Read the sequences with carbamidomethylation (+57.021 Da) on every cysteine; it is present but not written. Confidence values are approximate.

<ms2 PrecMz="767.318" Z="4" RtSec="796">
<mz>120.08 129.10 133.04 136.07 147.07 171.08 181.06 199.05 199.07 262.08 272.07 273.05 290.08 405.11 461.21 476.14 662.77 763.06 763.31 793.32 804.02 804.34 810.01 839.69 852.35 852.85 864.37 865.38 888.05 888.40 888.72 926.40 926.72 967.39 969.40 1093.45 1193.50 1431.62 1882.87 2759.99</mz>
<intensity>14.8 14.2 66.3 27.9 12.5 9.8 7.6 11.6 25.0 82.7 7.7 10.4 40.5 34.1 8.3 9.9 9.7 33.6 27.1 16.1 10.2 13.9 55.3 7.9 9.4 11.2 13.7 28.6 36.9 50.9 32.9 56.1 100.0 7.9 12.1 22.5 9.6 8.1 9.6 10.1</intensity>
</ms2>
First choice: CEDAYPRQIDDTMFCAGDKAGRDSCQ
Estimated confidence: 90%
Modified residues: only the fixed ones | Molecular formula: C122H188N38O47S4 | Protein match: Kallikrein-5 (KLK5, Q9Y337) | Residues: 217-242 | Taxon: Homo sapiens | Residues the ladder does not order: P6-I9, T12-F14, C15-A16, G17-D18, A20-C25
Peak identities:
Imm-F 120.08
a1 133.04
Imm-Y 136.07
y1 147.07
a2 262.08
b2-H2O 272.07
b2 290.08
b3 405.11
y8^2+ 461.21
b4 476.14
y12^2+ 662.77
p-NH3^4+ 763.06
p-NH3^4+ isotope 763.31
y7 793.32
y21^3+ 810.01
y15^2+ 852.35
y15^2+ isotope 852.85
y22^3+ 864.37
y23^3+ 888.05
y24^3+ 926.40
y17^2+ 967.39
y25^3+ 969.40
y10 1093.45

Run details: Sample organism: Homo sapiens. Fragmented by HCD.